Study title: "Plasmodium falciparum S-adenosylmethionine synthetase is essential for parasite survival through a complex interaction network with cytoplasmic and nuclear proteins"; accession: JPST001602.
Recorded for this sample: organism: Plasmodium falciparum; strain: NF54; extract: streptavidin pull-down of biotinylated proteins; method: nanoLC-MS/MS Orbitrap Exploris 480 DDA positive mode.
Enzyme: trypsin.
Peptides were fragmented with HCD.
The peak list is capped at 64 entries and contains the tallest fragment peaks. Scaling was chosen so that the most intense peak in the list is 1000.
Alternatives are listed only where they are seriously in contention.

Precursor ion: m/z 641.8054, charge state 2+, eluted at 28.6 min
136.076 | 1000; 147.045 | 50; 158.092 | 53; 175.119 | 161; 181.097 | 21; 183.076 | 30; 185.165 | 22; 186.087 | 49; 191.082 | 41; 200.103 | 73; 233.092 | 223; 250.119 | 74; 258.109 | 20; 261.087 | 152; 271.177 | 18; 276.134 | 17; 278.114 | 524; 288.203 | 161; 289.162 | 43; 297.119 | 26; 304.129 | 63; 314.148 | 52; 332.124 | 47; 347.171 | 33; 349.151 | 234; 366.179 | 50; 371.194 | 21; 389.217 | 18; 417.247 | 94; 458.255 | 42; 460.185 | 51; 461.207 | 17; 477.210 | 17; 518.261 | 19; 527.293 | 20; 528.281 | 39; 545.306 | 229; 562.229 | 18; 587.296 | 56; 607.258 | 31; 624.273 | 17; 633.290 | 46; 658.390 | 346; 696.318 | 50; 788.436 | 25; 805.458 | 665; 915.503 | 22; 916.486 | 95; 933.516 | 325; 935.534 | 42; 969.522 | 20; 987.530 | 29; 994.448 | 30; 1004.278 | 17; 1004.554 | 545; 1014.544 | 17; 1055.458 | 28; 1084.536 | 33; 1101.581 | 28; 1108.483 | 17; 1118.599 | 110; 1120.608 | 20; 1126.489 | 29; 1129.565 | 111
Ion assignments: {"y1 +R": 175.119, "y2 +N": 289.162, "y5 +MFE": 696.318, "y8 +PFD": 1055.458, "y9 +A": 1126.489, "b5": 587.296, "b8 +MFE": 994.448, "b9 +N": 1108.483, "y1-NH3": 158.092, "p-NH3++": 633.290}
Best hit: RAPFDMFENR
Match confidence: strong
PTMs: none
Theoretical neutral mass: 1281.5924 Da
Matched intensity: 8%
Backbone bonds with an ion: 5 of 9
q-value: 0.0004
Order not fixed by the main ion series: P3-D5, M6-E8
Further peaks fit a co-eluting peptide: YNAQFIQEIR/2 at m/z 641.33, with b2 278.114, y2 288.203, b3 349.151, y3 417.247, b4 477.210, y4 545.306, b5 624.273, y5 658.390, y6 805.458, y7 933.516, y8 1004.554, y9 1118.599